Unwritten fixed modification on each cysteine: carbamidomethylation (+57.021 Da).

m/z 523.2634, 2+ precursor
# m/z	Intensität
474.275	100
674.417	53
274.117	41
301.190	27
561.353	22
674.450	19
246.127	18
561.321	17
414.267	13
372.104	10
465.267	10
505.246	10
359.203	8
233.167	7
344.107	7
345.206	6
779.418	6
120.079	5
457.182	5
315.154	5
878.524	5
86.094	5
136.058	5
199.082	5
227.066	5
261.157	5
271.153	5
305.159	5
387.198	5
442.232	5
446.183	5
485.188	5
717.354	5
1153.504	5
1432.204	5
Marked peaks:
mz,ion
301.190,y3 +GPK
414.267,y4 +I
561.353,y5 +F
674.417,y6 +I
878.524,y8 +GF
372.104,b3 +S[Phospho]GF
485.188,b4 +I
274.117,b3-H3PO4
387.198,b4-H3PO4
344.107,a3
474.275,precursor-H3PO4++
86.094,imm(L/I)
120.079,imm(F)
Top hit: S[Phospho]GFIFIGPK
Assignment confidence: firm
Chemical formula: C48H73N10O14P; Calculated monoisotopic mass: 1044.5045 Da; Explained intensity: 64%; Measured neutral mass: 1044.512 Da

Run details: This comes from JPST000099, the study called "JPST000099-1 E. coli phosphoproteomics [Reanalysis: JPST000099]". The sample under study is from Escherichia coli. Recorded for this sample: extract: phosphopeptide enrichment. The proteins underwent trypsin digestion. The spectra were recorded on TripleTOF 5600.